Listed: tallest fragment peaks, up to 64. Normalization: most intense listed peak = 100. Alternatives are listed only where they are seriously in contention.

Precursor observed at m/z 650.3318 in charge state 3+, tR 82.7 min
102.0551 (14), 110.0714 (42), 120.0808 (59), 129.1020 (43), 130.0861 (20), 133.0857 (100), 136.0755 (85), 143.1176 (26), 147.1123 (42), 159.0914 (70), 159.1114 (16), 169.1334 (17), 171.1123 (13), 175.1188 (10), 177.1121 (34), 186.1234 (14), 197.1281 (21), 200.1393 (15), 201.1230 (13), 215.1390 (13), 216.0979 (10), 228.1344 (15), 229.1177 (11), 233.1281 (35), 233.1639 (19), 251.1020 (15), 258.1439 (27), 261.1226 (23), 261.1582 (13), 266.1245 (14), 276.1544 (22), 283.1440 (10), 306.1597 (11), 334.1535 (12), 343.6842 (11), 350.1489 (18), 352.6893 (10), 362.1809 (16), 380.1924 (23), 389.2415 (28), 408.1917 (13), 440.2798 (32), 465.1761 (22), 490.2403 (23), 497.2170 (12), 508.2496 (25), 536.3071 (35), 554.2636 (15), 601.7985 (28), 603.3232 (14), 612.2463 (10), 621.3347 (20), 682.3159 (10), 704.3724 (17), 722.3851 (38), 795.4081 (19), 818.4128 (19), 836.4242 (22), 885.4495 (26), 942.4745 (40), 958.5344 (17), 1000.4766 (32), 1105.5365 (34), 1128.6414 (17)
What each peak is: 147.11: y1 +K, 276.15: y2 +E, 389.24: y3 +L, 536.31: y4 +F, 885.45: y6 +YW, 1000.48: y7 +D, 380.19: b3 +ELH, 508.25: b4 +Q, 621.33: b5 +L, 722.39: b6 +T, 836.42: b7 +N, 129.10: y1-H2O, 130.09: y1-NH3, 258.14: y2-H2O, 362.18: b3-H2O, 490.24: b4-H2O, 603.32: b5-H2O, 704.37: b6-H2O, 352.69: b6-H2O^2, 818.41: b7-H2O, 102.06: a1, 215.14: a2, 200.14: internal-NI-CO, 201.12: internal-ID-CO, 216.10: internal-TN, 228.13: internal-NI, 229.12: internal-ID, 233.16: internal-FL-CO, 261.16: internal-FL, 266.12: internal-HQ, 306.16: internal-WF-CO, 334.15: internal-WF, 350.15: internal-YW, 465.18: internal-DYW, 497.22: internal-YWF, 612.25: internal-DYWF, 110.07: immonium H, 120.08: immonium F, 136.08: immonium Y, 159.09: immonium W
Possible identities: {"ELHQLTNIDYWFLEK": "99%"}
Mods: none
Elemental formula: C92H133N21O26
Calculated mass: 1947.9731 Da
Mass error: +0.3 ppm
Matched intensity: 63%
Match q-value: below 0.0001
Measured neutral mass: 1947.974 Da
Residues whose order the peaks leave open: E1-H3, Y10-W11

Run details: Source species: Drosophila melanogaster. Enzymatic digestion was performed using trypsin. Setup: Q Exactive, HCD.